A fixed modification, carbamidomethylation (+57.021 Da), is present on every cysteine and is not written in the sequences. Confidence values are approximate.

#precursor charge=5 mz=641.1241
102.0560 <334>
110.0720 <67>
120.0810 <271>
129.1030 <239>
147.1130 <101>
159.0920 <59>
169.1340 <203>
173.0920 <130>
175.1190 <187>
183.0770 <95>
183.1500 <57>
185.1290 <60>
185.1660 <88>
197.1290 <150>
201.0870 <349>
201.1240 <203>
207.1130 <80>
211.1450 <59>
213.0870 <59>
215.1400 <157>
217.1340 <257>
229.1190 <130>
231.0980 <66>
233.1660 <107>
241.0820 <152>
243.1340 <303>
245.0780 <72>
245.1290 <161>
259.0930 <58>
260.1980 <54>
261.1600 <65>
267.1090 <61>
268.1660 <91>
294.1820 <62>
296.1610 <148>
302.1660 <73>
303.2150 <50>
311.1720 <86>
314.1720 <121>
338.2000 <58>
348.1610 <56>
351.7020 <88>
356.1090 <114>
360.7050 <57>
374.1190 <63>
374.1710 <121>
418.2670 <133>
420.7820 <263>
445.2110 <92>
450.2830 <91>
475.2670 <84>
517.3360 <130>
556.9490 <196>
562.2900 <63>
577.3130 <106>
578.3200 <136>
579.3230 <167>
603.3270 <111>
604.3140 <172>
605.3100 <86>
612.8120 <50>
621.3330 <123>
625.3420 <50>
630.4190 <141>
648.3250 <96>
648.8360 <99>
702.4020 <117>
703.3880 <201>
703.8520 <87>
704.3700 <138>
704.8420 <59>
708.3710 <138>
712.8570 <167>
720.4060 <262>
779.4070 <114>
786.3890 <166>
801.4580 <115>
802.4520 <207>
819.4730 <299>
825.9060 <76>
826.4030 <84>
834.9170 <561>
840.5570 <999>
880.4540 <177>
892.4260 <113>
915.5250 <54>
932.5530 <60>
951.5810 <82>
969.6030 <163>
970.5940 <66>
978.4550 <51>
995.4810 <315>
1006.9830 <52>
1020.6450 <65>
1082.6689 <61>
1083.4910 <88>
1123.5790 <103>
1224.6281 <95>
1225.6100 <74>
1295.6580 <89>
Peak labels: 175.1190 = y1, 303.2150 = y2, 450.2830 = y3, 579.3230 = y4, 708.3710 = y5, 779.4070 = y6, 880.4540 = y7, 995.4810 = y8, 1123.5790 = y9, 562.2900 = y9++, 1224.6281 = y10, 612.8120 = y10++, 1295.6580 = y11, 648.3250 = y11++, 712.8570 = y12++, 786.3890 = y13++, 834.9170 = y14++, 556.9490 = y14+++, 892.4260 = y15++, 621.3330 = b5, 311.1720 = b5++, 720.4060 = b6, 360.7050 = b6++, 819.4730 = b7, 932.5530 = b8, 217.1340 = y3-NH3++, 978.4550 = y8-NH3, 703.8520 = y12-H2O++, 825.9060 = y14-H2O++, 826.4030 = y14-NH3++, 475.2670 = b4-NH3, 603.3270 = b5-H2O, 604.3140 = b5-NH3, 302.1660 = b5-H2O++, 702.4020 = b6-H2O, 703.3880 = b6-NH3, 351.7020 = b6-H2O++, 801.4580 = b7-H2O, 802.4520 = b7-NH3, 915.5250 = b8-NH3, 173.0920 = internal AT, 183.0770 = internal EA-H2O, 201.0870 = internal EA, 201.1240 = internal EV-CO, 213.0870 = internal DP, 215.1400 = internal IE-CO, 229.1190 = internal EV, 231.0980 = internal EE-CO, 241.0820 = internal EE-H2O, 243.1340 = internal IE, 245.0780 = internal ED, 245.1290 = internal PF, 259.0930 = internal EE, 267.1090 = internal HE, 356.1090 = internal EED-H2O, 374.1190 = internal EED, 374.1710 = internal PFE, 445.2110 = internal PFEA, 102.0560 = immonium E, 110.0720 = immonium H, 120.0810 = immonium F
Best match: QLLHEVVIEEDLDPFEATKDTAEEFKR - 99%
Modifications: none; Formula: C142H221N35O49; Calculated mass: 3200.5877 Da; Explained intensity: 64%; Bonds covered: 19 of 26; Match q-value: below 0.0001; Source protein: Fatty acid synthase subunit alpha (cel-1, V5IMT9)

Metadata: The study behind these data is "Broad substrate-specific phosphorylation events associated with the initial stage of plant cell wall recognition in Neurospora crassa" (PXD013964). The analysed material came from Neurospora crassa. Conditions of this sample: strain: FGSC 2489; genotype: wild type; medium: Vogel's salts, pre-grown on 2% sucrose; treatment: D-xylose; dose: 2 mM; time: 2 minute. Digested with trypsin. Recorded on Q Exactive.